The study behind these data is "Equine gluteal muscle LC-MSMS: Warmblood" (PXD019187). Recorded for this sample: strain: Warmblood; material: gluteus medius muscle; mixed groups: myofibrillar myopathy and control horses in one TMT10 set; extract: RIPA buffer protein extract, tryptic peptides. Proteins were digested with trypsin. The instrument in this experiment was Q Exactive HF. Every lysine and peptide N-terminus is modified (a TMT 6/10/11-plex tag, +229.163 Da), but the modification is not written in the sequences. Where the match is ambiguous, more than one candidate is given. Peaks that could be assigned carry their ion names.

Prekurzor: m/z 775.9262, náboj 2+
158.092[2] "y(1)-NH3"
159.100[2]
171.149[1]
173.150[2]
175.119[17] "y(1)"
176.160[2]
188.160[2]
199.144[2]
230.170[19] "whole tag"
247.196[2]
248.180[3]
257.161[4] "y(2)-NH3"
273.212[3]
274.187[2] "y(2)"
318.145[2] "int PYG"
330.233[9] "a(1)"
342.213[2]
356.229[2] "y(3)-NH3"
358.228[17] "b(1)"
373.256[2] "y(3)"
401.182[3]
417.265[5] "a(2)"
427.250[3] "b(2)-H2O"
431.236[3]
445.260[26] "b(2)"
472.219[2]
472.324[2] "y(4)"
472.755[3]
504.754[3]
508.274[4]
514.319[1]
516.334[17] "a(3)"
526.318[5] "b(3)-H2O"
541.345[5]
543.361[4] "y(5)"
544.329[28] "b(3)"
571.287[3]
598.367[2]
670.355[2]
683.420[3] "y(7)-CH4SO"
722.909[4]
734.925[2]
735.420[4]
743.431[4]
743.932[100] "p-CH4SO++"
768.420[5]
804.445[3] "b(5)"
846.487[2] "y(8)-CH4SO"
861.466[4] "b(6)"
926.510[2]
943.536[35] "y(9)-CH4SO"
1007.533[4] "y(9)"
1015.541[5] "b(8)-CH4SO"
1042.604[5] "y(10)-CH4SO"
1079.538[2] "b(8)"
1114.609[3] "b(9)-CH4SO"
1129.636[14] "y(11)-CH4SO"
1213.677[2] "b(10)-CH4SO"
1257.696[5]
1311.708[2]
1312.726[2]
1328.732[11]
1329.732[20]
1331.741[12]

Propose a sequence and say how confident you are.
{"QSVPYGM[+15.9949]AVVVR": "99%"}

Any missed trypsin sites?
There are none.

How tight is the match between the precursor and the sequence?
Calculated m/z 775.9317 implies an error of -7.1 ppm.

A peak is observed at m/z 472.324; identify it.
At m/z 472.324 the ion is y(4), which denotes the last 4 residues (VVVR), charge 1+.

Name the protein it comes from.
Junctophilin (JPH2, F6YGX0), residues 145 to 156.